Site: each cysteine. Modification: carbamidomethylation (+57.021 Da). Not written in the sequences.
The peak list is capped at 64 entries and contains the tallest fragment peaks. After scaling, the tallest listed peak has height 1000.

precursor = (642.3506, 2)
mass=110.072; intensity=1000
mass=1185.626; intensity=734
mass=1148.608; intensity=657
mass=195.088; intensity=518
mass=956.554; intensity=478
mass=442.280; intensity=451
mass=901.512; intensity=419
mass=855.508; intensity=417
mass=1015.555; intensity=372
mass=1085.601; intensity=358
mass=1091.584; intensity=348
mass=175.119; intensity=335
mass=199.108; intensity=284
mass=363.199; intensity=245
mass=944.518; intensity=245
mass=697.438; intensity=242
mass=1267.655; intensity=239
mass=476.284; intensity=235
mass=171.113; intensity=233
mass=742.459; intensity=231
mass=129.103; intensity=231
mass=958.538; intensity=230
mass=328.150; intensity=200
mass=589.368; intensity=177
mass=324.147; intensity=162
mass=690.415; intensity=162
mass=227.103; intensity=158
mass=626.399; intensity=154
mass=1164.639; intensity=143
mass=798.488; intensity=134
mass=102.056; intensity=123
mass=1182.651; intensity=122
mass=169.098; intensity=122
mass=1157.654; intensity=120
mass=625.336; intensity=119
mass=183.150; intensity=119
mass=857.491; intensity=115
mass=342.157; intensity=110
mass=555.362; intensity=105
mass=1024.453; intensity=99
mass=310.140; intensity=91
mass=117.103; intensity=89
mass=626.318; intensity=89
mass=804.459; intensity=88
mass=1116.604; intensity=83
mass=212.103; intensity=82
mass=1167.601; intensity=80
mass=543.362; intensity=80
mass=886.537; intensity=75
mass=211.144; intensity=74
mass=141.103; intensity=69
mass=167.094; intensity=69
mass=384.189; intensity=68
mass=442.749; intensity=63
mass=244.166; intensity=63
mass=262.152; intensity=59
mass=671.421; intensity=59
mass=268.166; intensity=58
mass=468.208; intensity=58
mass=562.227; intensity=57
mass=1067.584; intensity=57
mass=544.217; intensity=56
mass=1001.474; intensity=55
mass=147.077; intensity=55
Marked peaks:
175.119 y1
442.280 y4
555.362 y5
626.399 y6
697.438 y7
798.488 y8
855.508 y9
956.554 y10
1085.601 y11
1182.651 y12
199.108 b2
328.150 b3
1067.584 y11-H2O
1164.639 y12-H2O
310.140 b3-H2O
468.208 b5-H2O
1091.584 b12-H2O
171.113 a2
268.166 internal-PIG
102.056 Imm-E
Call: TPETGTAAIPIGR (0.99)
Precursor mass error: -1.1 ppm
Intensity explained: 35%
Backbone bonds with an ion: 10 of 12
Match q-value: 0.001
Protein: Linear gramicidin synthase subunit B (lgrB1, A0ABY3YSQ8)
Location: 1754-1766

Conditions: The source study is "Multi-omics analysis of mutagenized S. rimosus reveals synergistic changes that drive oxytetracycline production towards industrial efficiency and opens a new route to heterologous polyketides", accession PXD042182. Organism: Streptomyces rimosus subsp. rimosus. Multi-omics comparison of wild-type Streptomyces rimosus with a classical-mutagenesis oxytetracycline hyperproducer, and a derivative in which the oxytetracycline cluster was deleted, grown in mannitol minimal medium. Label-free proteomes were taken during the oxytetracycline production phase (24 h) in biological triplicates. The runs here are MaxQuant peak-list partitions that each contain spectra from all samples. The sample: material: cells. Cleavage enzyme: trypsin. Tandem mass spectra were obtained on Q Exactive HF. Processing: isotope clusters collapsed and converted to charge 1; other peaks left as measured.